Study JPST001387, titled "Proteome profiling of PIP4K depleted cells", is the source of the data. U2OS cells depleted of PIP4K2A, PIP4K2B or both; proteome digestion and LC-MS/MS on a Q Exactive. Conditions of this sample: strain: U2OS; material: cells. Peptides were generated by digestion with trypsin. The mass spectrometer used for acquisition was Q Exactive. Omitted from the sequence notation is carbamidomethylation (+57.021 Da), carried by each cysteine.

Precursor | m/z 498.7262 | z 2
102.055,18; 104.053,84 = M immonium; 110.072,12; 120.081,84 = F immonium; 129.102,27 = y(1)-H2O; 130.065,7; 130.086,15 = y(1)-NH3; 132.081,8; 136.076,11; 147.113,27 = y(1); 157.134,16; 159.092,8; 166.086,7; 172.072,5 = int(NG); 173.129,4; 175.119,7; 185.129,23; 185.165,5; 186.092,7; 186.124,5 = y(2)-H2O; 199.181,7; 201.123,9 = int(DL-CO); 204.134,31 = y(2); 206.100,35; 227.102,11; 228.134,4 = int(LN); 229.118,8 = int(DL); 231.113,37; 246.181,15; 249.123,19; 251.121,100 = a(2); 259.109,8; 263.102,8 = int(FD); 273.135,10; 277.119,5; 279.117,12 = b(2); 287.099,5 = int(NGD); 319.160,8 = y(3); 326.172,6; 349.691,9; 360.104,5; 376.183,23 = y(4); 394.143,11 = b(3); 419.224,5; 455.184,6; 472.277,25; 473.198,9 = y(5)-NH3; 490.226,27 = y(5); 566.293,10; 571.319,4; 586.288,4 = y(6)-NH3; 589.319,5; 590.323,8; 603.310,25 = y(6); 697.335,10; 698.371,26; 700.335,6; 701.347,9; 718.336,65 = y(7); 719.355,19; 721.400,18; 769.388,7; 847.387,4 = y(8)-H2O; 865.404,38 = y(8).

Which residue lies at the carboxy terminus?
Lysine, K.

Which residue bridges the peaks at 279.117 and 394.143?
The residue matching the gap of 115.026 is aspartate (D), residue mass 115.027.

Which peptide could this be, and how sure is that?
1. MFDLNGDGK (very high, 99%)

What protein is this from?
Calretinin (CALB2, P22676), residues 162 to 170.